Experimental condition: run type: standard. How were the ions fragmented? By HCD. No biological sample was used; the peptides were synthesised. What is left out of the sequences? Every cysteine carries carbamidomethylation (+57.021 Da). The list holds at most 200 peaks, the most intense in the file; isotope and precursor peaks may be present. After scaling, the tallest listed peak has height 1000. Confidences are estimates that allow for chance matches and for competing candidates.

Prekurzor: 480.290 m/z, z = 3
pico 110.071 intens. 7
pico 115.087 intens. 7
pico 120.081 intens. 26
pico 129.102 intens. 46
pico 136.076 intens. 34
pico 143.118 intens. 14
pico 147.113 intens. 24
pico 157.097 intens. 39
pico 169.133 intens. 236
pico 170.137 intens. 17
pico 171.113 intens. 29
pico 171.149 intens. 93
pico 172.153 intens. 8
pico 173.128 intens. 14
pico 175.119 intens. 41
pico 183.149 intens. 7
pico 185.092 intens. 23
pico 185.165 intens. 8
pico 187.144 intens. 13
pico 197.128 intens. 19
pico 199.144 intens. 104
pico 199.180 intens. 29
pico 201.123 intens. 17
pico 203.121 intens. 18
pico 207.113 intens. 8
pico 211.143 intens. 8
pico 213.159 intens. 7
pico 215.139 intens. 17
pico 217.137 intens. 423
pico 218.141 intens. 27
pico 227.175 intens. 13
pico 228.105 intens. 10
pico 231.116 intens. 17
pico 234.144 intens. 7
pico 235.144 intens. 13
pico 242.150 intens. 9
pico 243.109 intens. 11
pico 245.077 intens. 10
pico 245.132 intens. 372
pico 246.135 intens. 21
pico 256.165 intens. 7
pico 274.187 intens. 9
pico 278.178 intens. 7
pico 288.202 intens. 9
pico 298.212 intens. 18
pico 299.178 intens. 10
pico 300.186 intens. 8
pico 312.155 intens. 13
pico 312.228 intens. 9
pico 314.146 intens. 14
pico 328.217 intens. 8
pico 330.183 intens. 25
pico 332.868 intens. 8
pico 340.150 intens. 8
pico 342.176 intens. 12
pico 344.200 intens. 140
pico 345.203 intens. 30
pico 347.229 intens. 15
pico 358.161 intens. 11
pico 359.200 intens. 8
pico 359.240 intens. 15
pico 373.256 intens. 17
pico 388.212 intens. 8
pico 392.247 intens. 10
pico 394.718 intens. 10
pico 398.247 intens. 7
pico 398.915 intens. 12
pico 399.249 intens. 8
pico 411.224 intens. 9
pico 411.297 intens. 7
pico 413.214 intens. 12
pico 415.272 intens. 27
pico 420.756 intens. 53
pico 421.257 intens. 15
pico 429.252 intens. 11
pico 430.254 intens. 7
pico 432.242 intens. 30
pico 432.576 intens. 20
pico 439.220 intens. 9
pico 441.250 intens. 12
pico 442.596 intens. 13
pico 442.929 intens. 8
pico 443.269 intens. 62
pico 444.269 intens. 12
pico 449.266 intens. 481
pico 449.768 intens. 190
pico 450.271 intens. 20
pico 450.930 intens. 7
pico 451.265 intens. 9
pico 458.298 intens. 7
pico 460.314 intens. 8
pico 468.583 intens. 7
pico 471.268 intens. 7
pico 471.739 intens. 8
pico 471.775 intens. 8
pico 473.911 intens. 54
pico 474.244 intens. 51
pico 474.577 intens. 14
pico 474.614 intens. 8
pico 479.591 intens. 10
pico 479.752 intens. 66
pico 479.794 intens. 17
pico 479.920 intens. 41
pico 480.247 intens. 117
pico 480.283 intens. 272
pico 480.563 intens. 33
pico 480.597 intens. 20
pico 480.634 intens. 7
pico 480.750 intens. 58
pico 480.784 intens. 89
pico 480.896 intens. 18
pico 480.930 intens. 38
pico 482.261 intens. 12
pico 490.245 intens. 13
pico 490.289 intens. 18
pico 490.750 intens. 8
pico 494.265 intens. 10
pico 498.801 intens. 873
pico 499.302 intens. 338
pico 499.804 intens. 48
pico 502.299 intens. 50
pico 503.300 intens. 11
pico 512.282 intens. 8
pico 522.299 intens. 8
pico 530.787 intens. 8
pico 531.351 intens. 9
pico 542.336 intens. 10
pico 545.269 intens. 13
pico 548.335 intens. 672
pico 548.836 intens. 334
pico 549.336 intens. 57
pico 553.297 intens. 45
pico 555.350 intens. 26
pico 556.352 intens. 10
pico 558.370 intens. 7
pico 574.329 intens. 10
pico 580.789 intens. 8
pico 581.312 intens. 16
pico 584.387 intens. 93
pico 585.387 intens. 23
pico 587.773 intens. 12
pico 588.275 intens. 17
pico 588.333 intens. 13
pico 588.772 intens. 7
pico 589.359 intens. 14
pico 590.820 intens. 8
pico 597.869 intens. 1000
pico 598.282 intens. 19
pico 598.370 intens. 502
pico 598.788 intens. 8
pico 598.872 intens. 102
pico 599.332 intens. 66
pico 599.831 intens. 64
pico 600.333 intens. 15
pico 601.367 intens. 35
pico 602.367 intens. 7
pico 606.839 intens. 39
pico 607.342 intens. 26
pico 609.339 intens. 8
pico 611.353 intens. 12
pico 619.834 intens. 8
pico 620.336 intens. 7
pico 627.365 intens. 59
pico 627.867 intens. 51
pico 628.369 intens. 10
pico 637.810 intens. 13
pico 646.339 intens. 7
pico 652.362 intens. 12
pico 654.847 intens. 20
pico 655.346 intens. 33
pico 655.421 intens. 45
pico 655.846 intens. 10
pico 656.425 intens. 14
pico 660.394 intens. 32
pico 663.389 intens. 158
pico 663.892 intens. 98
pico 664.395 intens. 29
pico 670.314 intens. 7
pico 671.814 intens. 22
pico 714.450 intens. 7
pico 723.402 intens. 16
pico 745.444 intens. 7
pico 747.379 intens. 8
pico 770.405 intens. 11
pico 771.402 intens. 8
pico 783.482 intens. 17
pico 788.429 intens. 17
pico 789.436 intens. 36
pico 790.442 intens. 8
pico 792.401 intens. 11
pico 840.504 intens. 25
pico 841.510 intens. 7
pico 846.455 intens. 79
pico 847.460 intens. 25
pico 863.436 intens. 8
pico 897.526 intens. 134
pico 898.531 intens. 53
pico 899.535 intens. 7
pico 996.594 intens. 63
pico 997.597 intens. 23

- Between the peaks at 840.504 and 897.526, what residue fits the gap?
  The two peaks differ by 57.022; this matches glycine (G), residue mass 57.021.

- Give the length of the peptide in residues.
  Length: 14 residues.

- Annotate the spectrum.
  175.119 (y1 +R), 288.202 (y2 +I), 359.240 (y3 +A), 584.387 (y5 +PK), 655.421 (y6 +A), 328.217 (y6++), 783.482 (y7 +Q), 392.247 (y7++), 840.504 (y8 +G), 420.756 (y8++), 897.526 (y9 +G), 449.266 (y9++), 996.594 (y10 +V), 498.801 (y10++), 548.335 (y11++ +V), 597.869 (y12++ +V), 398.915 (y12+++), 663.389 (y13++ +M), 442.596 (y13+++), 245.132 (b2 +LM), 344.200 (b3 +V), 443.269 (b4 +V), 542.336 (b5 +V), 490.289 (y10-NH3++), 589.359 (y12-NH3++), 217.137 (a2), 415.272 (a4), 474.614 (parent-NH3+++), 129.102 (int VG-CO), 157.097 (int VG), 171.149 (int VV-CO), 199.144 (int VV), 203.121 (int MV-CO), 231.116 (int MV), 243.109 (int GGQ), 256.165 (int VVG), 298.212 (int VVV), 314.146 (int GGQA), 330.183 (int MVV), 342.176 (int VGGQ), 429.252 (int MVVV), 172.153 (int VV-CO isotope), 218.141 (a2 isotope), 246.135 (b2 isotope), 345.203 (b3 isotope), 399.249 (y12+++ isotope), 421.257 (y8++ isotope), 442.929 (y13+++ isotope), 444.269 (b4 isotope), 449.768 (y9++ isotope), 450.271 (y9++ 2nd isotope), 499.302 (y10++ isotope), 499.804 (y10++ 2nd isotope), 548.836 (y11++ isotope), 549.336 (y11++ 2nd isotope), 585.387 (y5 isotope), 598.370 (y12++ isotope), 598.872 (y12++ 2nd isotope), 656.425 (y6 isotope), 663.892 (y13++ isotope), 664.395 (y13++ 2nd isotope), 841.510 (y8 isotope), 898.531 (y9 isotope), 899.535 (y9 2nd isotope), 997.597 (y10 isotope)

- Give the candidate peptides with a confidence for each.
  1) LMVVVGGQAPKAIR, 0.99